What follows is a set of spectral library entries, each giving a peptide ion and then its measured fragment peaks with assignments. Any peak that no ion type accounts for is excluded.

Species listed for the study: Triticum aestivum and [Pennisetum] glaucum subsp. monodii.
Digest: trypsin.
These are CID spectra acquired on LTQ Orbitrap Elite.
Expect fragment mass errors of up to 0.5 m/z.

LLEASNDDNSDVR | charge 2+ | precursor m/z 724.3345
• 227.2:20% = b2
• 274.0:40% = y2
• 476.2:23% = y4
• 514.4:14% = b5
• 590.3:19% = y5
• 611.3:36% = y11²⁺ or b6-NH3
• 820.4:79% = y7
• 821.3:17% = y7 13C
• 858.5:16% = b8
• 934.4:75% = y8
• 1021.4:100% = y9
• 1022.5:33% = y9 13C
• 1092.4:64% = y10
• 1093.5:33% = y10 13C
• 1174.5:24% = b11
• 1203.5:21% = y11-H2O
• 1221.6:59% = y11
Conf.: very high, 99%